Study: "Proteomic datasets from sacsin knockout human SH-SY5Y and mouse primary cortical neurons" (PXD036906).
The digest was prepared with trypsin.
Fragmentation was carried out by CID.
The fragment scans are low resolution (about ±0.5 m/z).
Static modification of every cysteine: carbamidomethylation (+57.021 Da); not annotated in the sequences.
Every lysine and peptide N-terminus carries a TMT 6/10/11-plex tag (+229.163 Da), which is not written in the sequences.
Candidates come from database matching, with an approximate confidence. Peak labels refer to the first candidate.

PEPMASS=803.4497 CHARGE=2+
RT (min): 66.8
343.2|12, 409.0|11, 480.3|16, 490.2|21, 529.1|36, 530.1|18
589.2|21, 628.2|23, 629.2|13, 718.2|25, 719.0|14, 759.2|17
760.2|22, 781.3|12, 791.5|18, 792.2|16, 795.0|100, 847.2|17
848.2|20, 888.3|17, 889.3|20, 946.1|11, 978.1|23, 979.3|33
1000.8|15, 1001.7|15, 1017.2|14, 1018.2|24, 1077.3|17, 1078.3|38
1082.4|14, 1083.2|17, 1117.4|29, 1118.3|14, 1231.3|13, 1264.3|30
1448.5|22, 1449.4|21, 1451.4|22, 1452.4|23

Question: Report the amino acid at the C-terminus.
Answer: Lysine, K.

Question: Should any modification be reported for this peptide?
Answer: No reportable modification.

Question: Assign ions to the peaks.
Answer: 490.2 y2, 529.1 b3, 589.2 y3, 628.2 b4, 718.2 y4, 719.0 y4 isotope, 759.2 b5, 847.2 y5, 888.3 b6, 1017.2 b7, 1077.3 y7

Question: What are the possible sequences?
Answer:
- LGEVMEEVNK [confident, 99%]

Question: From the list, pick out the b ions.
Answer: b3, b4, b5, b6 and b7.